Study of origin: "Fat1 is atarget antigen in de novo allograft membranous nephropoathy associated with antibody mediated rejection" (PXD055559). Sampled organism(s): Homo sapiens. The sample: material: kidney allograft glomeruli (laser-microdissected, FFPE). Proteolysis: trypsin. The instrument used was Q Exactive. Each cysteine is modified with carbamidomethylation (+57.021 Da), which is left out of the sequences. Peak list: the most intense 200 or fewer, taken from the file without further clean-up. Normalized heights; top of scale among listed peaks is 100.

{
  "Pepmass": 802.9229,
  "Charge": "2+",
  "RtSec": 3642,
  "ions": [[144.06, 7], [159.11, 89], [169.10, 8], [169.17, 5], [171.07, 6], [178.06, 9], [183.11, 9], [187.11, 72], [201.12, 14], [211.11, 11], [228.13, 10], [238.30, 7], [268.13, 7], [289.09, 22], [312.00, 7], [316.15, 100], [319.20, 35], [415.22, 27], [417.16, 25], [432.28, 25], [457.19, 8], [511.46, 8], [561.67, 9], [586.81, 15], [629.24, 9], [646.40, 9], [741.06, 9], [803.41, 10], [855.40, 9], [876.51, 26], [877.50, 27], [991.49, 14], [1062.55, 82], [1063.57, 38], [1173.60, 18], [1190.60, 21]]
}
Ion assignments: y3 at 319.20, y4 at 432.28, y8 at 876.51, y10 at 1062.55, b2 at 187.11, b3 at 316.15, b4 at 415.22, y11-NH3 at 1173.60, y11-H2O++ at 586.81, b2-H2O at 169.10, a2 at 159.11, internal VQ at 228.13
First choice: SVEVQGETETIIATK, probability 99%
Calculated monoisotopic mass: 1603.8305 Da
Precursor error: +0.5 ppm
Bond coverage: 7 of 14
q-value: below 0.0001
Protein: General vesicular transport factor p115 (USO1, O60763)
Precursor neutral mass: 1603.831 Da
Stretches of unproven order: S1-V2, G6-E7, T8-I11, A13-K15